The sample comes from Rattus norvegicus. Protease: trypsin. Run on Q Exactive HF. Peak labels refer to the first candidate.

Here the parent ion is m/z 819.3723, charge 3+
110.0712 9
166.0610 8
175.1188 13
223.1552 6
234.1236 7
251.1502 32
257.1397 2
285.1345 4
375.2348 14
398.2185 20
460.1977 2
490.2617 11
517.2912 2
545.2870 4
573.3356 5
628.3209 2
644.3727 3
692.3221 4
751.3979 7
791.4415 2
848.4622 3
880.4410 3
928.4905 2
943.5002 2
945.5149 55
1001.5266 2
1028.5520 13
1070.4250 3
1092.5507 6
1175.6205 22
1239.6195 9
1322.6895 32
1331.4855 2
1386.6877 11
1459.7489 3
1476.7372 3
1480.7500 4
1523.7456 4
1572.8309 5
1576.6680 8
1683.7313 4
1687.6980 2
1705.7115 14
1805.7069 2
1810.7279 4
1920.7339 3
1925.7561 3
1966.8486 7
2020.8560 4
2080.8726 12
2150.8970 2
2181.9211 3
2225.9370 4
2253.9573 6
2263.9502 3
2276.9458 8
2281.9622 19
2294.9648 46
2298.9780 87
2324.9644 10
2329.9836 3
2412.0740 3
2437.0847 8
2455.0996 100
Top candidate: no confident match